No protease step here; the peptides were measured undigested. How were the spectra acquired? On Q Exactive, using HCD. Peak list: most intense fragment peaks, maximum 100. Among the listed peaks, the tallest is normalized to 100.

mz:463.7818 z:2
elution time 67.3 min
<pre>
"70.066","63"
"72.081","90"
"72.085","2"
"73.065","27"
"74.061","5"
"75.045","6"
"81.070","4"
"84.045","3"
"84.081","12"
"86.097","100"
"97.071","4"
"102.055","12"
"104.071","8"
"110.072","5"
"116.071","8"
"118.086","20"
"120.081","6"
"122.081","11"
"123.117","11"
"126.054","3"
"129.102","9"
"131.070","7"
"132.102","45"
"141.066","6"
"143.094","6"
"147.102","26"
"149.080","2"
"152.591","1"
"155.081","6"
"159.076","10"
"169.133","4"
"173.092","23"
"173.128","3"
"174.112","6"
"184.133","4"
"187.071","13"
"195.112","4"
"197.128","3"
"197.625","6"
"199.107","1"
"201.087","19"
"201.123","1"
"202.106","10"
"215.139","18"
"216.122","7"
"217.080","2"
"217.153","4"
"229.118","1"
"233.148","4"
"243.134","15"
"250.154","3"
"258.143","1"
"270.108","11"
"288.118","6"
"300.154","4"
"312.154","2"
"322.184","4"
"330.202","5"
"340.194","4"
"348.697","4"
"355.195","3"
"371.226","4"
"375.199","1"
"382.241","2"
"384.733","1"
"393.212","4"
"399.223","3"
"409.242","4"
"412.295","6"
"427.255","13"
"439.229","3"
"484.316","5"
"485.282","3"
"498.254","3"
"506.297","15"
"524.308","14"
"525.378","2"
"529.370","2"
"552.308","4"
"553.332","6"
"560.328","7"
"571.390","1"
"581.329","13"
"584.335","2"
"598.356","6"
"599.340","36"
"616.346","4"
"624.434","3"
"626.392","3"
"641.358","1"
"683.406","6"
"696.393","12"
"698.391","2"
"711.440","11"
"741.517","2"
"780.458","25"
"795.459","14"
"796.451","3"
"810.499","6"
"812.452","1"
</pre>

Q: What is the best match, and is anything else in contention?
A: {"KEIIDPVL": 0.95}

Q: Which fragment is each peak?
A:
70.066 P immonium
72.081 V immonium
84.045 E-H2O immonium
84.081 K-NH3 immonium
86.097 L/I immonium
102.055 E immonium
132.102 y_1
169.133 int. PV-CO
197.128 int. PV
201.123 int. ID-CO
215.139 int. EI-CO
229.118 int. ID
243.134 int. EI
258.143 b_2
312.154 int. DPV
348.697 b_6^2
371.226 b_3
484.316 b_4
581.329 b_5-H2O
599.340 b_5
696.393 b_6
780.458 y_7-H2O
795.459 b_7
Likely interfering peptide: GELVKAIVV [z=2] - y_1 118.086, b_2 187.071, y_2 217.153, b_3 300.154, b_4 399.223, y_5 529.370, b_6 598.356, b_7 711.440